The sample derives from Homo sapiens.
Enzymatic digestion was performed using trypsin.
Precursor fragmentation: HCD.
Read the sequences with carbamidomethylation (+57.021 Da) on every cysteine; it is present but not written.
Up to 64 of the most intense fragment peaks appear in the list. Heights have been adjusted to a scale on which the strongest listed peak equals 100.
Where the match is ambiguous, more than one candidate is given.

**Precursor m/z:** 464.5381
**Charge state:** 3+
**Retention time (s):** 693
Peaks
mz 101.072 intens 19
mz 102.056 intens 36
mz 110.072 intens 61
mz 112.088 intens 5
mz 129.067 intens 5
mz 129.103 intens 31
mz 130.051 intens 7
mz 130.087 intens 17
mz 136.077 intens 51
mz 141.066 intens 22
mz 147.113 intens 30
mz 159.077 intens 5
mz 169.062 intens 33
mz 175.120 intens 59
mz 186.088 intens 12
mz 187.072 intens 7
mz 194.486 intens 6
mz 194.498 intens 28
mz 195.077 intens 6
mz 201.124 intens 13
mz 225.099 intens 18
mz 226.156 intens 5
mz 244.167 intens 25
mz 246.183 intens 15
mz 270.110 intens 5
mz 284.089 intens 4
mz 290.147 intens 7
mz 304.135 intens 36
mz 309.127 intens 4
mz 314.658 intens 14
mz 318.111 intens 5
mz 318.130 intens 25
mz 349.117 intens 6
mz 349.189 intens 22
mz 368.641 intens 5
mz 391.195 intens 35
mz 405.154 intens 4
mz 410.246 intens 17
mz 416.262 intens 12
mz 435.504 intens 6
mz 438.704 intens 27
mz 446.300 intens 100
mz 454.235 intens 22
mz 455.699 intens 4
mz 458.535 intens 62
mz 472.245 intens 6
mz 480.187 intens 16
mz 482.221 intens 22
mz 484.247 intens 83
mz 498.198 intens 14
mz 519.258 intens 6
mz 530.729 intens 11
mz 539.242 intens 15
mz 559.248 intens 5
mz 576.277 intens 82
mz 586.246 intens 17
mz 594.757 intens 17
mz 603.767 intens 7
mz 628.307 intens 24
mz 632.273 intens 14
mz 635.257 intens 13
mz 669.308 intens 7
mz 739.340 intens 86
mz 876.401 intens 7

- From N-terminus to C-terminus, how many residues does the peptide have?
  12 residues in total.

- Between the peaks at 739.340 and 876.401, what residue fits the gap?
  A gap of 137.061 fits histidine (H), residue mass 137.059.

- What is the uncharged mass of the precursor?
  The expression (m/z − 1.00728) × 3 evaluates to 1390.592 Da.

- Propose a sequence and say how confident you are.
  QGQ[+0.9840]NSHYGQTDR
P(correct): 85%
Alternative assignments: QGQN[+0.9840]SHYGQTDR (prob. 5%)
The peaks do not settle the modification site.

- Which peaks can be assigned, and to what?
  y6 = 739.340; y5 = 576.277; parent-H2O^3+ = 458.535; Imm-H = 110.072; y1 = 175.120; Imm-Y = 136.077; y3 = 391.195; b2-NH3 = 169.062; y7^2+ = 438.704; b6-H2O^2+ = 318.130; y8^2+ = 482.221; a1 = 101.072; internal SH = 225.099; y10-H2O^2+ = 594.757; y9^2+ = 539.242; y11^2+ = 632.273; b5-H2O = 498.198; b6-H2O = 635.257; b2 = 186.088; y9-NH3^2+ = 530.729; y7 = 876.401; y2 = 290.147; y10^2+ = 603.767; internal GQ[+0.9840] = 187.072; y4 = 519.258; internal GQ[+0.9840]-CO = 159.077; y5-NH3 = 559.248; Imm-R-NH3 = 112.088

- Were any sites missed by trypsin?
  Zero missed sites.